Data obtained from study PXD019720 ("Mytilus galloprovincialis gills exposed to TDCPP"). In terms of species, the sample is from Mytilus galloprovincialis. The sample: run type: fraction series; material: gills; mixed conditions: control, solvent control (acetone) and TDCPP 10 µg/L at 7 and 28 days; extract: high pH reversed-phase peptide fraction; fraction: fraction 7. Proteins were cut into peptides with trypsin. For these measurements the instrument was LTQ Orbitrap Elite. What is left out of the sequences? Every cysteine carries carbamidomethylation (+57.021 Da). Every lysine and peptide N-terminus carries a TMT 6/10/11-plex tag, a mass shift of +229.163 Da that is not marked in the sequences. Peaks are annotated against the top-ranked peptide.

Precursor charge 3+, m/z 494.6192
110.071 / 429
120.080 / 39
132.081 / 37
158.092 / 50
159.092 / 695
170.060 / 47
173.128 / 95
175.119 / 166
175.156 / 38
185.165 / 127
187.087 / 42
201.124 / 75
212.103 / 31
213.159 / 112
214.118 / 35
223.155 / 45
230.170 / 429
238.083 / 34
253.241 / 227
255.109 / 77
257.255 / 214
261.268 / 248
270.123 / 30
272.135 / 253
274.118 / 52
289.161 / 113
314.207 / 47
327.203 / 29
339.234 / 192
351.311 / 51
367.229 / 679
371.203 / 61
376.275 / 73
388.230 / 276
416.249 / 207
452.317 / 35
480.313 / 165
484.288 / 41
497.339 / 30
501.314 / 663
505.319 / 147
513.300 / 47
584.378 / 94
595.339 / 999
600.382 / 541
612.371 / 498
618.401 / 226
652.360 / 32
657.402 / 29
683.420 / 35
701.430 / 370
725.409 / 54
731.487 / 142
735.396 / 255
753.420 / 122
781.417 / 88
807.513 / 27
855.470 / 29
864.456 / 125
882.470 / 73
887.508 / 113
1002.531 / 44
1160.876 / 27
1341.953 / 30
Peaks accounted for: 175.119: y1 +R, 289.161: y2 +N, 388.230: y3 +V, 501.314: y4 +L, 600.382: y5 +V, 701.430: y6 +T, 887.508: y7 +W, 1002.531: y8 +D, 367.229: b1 +H, 480.313: b2 +I, 595.339: b3 +D, 781.417: b4 +W, 882.470: b5 +T, 158.092: y1-NH3, 272.135: y2-NH3, 371.203: y3-NH3, 484.288: y4-NH3, 683.420: y6-H2O, 864.456: b5-H2O, 339.234: a1, 452.317: a2, 753.420: a4, 173.128: int. TV-CO, 185.165: int. VL-CO, 201.124: int. TV, 213.159: int. VL, 214.118: int. VN, 314.207: int. TVL, 327.203: int. LVN, 110.071: H immonium, 159.092: W immonium, 230.170: whole tag
Peptide call: HIDWTVLVNR [0.99]
PTMs: only the fixed ones
Molecular formula: C65[13C]4H109N18[15N]O17
Monoisotopic mass: 1480.8353 Da
Matched intensity: 70%
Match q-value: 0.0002
Order taken from the database: none